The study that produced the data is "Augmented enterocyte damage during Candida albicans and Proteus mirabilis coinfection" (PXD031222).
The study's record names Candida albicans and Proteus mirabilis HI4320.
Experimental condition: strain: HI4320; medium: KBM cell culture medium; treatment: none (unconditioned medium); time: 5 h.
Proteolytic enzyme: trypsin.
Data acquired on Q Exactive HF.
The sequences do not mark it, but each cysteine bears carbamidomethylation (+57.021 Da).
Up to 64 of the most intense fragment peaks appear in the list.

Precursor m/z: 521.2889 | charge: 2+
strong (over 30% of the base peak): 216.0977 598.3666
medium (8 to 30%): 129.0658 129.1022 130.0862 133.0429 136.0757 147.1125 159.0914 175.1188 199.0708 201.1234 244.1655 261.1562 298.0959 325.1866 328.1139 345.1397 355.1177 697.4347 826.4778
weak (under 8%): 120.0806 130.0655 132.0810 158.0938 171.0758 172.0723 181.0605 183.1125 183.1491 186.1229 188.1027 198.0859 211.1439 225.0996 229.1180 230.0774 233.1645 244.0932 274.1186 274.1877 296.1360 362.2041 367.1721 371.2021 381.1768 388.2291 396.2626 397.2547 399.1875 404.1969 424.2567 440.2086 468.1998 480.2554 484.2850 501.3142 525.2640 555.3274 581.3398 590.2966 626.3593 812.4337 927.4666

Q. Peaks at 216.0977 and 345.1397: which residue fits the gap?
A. Subtraction gives 129.0420, which matches the residue mass of glutamate (E) (129.0426).

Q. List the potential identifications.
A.
  TNEVPINVR, probability 99%

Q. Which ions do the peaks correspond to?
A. y1-NH3 (158.0938) | y1 (175.1188) | int. PI-CO (183.1491) | a2 (188.1027) | b2-H2O (198.0859) | b2-NH3 (199.0708) | int. EV-CO (201.1234) | int. PI (211.1439) | b2 (216.0977) | int. EV (229.1180) | int. NE (244.0932) | y2 (274.1877) | int. PIN (325.1866) | b3-NH3 (328.1139) | b3 (345.1397) | y3-NH3 (371.2021) | y3 (388.2291) | int. VPIN (424.2567) | y4-NH3 (484.2850) | y4 (501.3142) | y5-NH3 (581.3398) | y5 (598.3666) | y6 (697.4347) | y7 (826.4778)

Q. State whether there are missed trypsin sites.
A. None present.

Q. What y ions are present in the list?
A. y1, y2, y3, y4, y5, y6 and y7.